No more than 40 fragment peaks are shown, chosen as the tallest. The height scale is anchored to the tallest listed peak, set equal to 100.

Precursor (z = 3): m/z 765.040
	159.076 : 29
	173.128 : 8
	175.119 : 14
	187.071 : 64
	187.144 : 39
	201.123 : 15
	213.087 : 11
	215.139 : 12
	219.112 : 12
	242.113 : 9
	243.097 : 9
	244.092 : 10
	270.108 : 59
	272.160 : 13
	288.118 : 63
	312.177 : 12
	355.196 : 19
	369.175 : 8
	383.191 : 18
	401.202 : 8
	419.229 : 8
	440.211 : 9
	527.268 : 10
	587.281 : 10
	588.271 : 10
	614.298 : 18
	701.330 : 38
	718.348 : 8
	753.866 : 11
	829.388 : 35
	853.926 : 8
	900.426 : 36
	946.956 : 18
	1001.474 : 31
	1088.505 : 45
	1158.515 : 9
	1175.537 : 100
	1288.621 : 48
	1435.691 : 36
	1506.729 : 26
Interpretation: GETLGETVAFLSSTAQSSSQHR (99%)
Chemical formula: C95H153N29O37 | Explained intensity: 92% | Cleavages seen: 17 of 21 | Measured neutral mass: 2292.098 Da | Order not fixed by the main ion series: G1-E2, G5-E6, T7-V8, S19-Q20
Interpreted peaks: 1175.537 y11; 187.071 b2; 288.118 b3; 270.108 b3-H2O; 1288.621 y12; 1088.505 y10; 187.144 internal TL-CO; 701.330 y6; 1435.691 y13; 900.426 y8; 829.388 y7; 1001.474 y9; 159.076 a2; 1506.729 y14; 383.191 b4-H2O; 946.956 y18++; 614.298 y5; 201.123 internal TV; 175.119 y1; 272.160 internal TLG; 215.139 internal TL; 219.112 internal AF; 312.177 y2; 753.866 y14++; 588.271 y11++; 527.268 y4; 1158.515 y11-NH3; 440.211 b5-H2O; 173.128 internal TV-CO; 718.348 y13++; 853.926 y16++; 419.229 internal TVAF; 401.202 b4

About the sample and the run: The sample comes from Sparus aurata. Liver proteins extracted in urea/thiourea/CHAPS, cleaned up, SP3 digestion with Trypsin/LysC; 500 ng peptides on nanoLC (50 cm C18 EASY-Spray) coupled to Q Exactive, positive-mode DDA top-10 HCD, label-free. Recorded for this sample: material: liver; trial: overcrowding; time: 54 days. Digested with trypsin. Instrument = Q Exactive.